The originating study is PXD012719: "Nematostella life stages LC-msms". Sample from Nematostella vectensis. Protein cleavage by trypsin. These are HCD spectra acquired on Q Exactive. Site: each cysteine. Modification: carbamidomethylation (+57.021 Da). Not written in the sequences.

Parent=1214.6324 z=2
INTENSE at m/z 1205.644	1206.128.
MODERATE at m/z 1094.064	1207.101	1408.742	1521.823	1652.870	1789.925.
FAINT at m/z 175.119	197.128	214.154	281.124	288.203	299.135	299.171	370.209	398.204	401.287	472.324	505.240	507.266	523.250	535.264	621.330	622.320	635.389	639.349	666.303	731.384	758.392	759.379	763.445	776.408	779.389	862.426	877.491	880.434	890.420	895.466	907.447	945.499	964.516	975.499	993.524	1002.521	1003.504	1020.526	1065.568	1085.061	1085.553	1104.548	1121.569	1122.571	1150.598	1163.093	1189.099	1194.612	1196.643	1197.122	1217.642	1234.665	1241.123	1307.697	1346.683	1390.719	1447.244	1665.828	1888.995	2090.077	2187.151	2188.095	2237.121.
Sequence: QLPSNVHMLTLETSNQYALIR 0.99
Elemental formula: C106H174N30O33S
Monoisotopic mass: 2427.2580 Da
Precursor error: -3.2 ppm
Bond coverage: 19 of 20
Measured neutral mass: 2427.250 Da
Peaks accounted for:
175.12 → y1
214.15 → a2
281.12 → internal PSN-H2O
288.20 → y2
299.14 → internal PSN
398.20 → internal PSNV
401.29 → y3
472.32 → y4
523.25 → b5-NH3
535.26 → internal PSNVH
621.33 → b6-H2O
622.32 → b6-NH3
635.39 → y5
639.35 → b6
666.30 → internal PSNVHM
758.39 → b7-H2O
759.38 → b7-NH3
763.45 → y6
776.41 → b7
877.49 → y7
890.42 → b8-NH3
895.47 → y15 2+
907.45 → b8
964.52 → y8
1002.52 → b9-H2O
1003.50 → b9-NH3
1020.53 → b9
1065.57 → y9
1085.06 → y19-H2O 2+
1085.55 → y19-NH3 2+
1094.06 → y19 2+
1104.55 → b10-NH3
1121.57 → b10
1122.57 → b10 13C
1150.60 → y20 2+
1194.61 → y10
1206.13 → p-NH3 2+
1217.64 → b11-NH3
1234.67 → b11
1307.70 → y11
1346.68 → b12-NH3
1390.72 → y12-H2O
1408.74 → y12
1521.82 → y13
1652.87 → y14
1665.83 → b15
1789.93 → y15
1889.00 → y16
2090.08 → y18
2237.12 → b20-NH3